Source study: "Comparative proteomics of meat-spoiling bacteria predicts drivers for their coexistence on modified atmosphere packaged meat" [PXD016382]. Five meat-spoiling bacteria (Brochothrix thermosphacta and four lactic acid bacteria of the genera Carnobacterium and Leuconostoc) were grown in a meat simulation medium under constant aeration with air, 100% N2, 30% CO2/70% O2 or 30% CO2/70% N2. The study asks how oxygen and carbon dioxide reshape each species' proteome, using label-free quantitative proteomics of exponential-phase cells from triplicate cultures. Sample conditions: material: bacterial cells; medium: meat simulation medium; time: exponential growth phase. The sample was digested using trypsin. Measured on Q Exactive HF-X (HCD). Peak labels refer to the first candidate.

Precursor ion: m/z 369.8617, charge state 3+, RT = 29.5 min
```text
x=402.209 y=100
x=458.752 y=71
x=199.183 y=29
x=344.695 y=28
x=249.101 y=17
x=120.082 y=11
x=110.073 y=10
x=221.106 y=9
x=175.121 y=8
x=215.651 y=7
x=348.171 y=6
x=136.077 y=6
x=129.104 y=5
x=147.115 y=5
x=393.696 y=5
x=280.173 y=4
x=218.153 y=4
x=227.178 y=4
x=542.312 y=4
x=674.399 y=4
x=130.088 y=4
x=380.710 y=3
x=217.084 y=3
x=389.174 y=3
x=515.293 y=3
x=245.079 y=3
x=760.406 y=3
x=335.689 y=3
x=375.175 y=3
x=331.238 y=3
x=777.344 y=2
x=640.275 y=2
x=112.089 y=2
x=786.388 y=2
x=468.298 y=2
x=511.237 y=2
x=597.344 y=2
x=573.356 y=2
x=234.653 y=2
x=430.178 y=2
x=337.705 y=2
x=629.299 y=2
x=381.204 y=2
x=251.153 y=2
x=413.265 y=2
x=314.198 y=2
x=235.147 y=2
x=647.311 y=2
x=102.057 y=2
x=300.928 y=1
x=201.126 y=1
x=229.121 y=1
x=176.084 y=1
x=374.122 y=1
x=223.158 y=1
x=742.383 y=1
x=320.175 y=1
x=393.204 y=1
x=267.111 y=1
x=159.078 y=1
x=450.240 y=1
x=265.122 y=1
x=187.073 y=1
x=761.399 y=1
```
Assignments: [(147.115, "y1 +K"), (218.153, "y2 +A"), (331.238, "y3 +I"), (468.298, "y4 +H"), (234.653, "y4++"), (597.344, "y5 +E"), (760.406, "y6 +Y"), (380.710, "y6++"), (249.101, "b2 +[Gln->pyro-Glu]-QH"), (348.171, "b3 +V"), (511.237, "b4 +Y"), (640.275, "b5 +E"), (777.344, "b6 +H"), (389.174, "b6++"), (129.104, "y1-H2O"), (130.088, "y1-NH3"), (201.126, "y2-NH3"), (221.106, "a2"), (320.175, "a3"), (430.178, "internal-YEH"), (102.057, "immonium E"), (110.073, "immonium H"), (136.077, "immonium Y")]
Peptide: [Gln->pyro-Glu]-QHVYEHIAK [99%]
Modified residues: cyclisation to pyroglutamate on the N-terminus
Chemical formula: C51H74N14O14
Calculated mass: 1106.5509 Da
Bond coverage: 7 of 8
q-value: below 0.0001
Precursor neutral mass: 1106.563 Da